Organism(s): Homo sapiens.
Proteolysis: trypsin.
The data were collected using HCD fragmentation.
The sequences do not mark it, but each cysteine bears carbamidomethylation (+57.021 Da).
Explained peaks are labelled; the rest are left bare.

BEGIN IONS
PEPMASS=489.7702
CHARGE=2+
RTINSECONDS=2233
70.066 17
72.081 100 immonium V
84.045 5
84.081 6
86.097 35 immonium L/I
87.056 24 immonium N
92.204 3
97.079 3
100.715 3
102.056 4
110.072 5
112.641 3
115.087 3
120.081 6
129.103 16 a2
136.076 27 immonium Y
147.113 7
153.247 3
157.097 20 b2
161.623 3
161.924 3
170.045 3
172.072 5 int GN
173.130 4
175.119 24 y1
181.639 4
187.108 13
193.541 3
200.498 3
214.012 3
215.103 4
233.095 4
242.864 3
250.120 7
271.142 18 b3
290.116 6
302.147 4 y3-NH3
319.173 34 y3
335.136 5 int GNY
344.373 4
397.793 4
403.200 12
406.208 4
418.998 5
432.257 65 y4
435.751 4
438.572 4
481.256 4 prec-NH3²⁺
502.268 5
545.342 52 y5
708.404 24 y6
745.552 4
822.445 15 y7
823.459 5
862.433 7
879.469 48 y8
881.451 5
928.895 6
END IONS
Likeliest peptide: VGNYLIGSR [0.99]
Modified residues: none | Chemical formula: C43H71N13O13 | Calculated mass: 977.5294 Da | From protein: Hormonally up-regulated neu tumor-associated kinase (HUNK, P57058) | Residues: 58-66 | Taxon: Homo sapiens | Observed mass: 977.526 Da